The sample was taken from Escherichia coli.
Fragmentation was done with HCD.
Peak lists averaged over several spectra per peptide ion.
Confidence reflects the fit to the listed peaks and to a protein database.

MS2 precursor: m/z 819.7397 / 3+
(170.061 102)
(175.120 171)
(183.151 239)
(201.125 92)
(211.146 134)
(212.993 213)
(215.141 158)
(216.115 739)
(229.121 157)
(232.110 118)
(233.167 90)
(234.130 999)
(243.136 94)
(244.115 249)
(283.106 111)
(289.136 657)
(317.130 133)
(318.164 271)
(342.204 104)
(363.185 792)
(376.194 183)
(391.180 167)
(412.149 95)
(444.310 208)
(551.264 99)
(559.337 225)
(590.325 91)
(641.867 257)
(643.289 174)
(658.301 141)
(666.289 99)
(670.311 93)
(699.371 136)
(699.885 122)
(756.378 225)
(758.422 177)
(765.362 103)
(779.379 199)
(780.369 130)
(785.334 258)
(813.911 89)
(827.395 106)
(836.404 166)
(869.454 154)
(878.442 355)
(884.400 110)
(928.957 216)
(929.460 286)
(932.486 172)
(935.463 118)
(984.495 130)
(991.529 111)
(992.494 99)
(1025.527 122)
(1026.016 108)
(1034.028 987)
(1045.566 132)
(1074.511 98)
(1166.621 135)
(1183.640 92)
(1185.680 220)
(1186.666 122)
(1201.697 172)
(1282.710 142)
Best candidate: [Carbamidomethyl]-WFPLTENDDVPEGLLDDRLR - very high, 99%
PTMs: carbamidomethylation on the N-terminus
Formula: C109H165N29O36
Intensity explained: 45%
Cleavages seen: 11 of 19
Source protein: Ribosomal protein S12 methylthiotransferase accessory factor YcaO (ycaO, P75838)
Interpreted peaks:
175.120  y1
216.115  a1
244.115  b1
342.204  int LLD
363.185  a2
391.180  b2
444.310  y3
559.337  y4
641.867  y11^2+
670.311  int PLTEND
699.371  y12^2+
699.885  y12^2+ iso1
813.911  y14^2+
869.454  y15-H2O^2+
878.442  y15^2+
928.957  y16^2+
929.460  y16^2+ iso1
1025.527  y18-NH3^2+
1026.016  y18-NH3^2+ iso1
1034.028  y18^2+
1166.621  y10-NH3
1183.640  y10
1282.710  y11